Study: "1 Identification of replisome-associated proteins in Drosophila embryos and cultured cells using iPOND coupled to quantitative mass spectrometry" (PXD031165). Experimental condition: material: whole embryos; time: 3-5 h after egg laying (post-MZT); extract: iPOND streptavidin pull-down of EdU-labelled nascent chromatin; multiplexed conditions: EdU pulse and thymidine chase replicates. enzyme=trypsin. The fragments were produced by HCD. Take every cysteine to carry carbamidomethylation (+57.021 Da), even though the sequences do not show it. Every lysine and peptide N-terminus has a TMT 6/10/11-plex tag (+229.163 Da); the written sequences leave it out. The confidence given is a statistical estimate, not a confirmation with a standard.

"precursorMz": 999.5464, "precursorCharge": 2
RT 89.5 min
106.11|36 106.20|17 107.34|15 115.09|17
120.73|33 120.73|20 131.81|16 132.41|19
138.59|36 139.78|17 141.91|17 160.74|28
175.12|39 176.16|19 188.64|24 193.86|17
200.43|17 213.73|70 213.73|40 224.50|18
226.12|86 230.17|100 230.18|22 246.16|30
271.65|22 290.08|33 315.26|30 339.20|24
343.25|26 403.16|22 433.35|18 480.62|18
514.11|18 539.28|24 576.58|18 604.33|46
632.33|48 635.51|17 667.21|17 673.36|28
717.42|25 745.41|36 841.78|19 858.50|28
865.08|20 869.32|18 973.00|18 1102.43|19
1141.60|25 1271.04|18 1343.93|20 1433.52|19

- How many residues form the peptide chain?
  Number of residues: 15.

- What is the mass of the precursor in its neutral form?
  Neutral mass = 2 × (m/z − 1.00728) = 1997.078 Da.

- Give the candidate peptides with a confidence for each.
  LCELLPQLEAVQEAR [near certain]

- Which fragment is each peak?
  175.12 -> y1, 230.17 -> whole tag, 246.16 -> y2, 315.26 -> a1, 339.20 -> int LPQ, 343.25 -> b1, 403.16 -> int CEL, 539.28 -> int PQLEA, 604.33 -> a3, 632.33 -> b3, 673.36 -> y6, 717.42 -> a4, 745.41 -> b4, 858.50 -> b5

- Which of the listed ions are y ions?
  y1, y2 and y6.

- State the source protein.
  Chromosome transmission fidelity 4 (Ctf4, Q494K2), residues 751 to 765.